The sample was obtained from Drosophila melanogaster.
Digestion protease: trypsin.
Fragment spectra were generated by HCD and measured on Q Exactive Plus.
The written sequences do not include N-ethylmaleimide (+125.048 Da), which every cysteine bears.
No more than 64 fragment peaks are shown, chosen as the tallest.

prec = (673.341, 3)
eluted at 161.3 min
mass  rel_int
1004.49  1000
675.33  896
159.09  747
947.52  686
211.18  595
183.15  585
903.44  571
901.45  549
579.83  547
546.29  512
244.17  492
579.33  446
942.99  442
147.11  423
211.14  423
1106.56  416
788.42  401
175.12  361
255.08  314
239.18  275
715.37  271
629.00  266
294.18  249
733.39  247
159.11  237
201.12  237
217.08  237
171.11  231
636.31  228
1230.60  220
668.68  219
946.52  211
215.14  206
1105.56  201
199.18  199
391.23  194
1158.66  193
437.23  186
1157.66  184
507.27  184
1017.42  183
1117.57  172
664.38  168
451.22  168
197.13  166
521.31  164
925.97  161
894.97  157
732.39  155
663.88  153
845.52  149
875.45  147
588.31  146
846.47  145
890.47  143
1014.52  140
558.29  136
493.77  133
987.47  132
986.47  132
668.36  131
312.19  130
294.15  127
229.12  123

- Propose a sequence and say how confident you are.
  LKETDQWLTDLESNTPK
P(correct): 0.99

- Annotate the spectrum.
  1004.49: y9
675.33: y6
159.09: immonium W
903.44: y8
901.45: b7
546.29: y5
244.17: y2
147.11: y1
788.42: y7
715.37: b6
1230.60: b10
1117.57: y10
451.22: b7^2+
1014.52: b8
558.29: b9^2+
987.47: y9-NH3
986.47: y9-H2O

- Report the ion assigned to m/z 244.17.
  What appears at m/z 244.17 is y2, namely the last 2 residues (PK), charge 1+.

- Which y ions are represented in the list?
  y1, y2, y5, y6, y7, y8, y9 and y10.

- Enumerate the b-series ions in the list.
  b6, b7, b8, b9 and b10.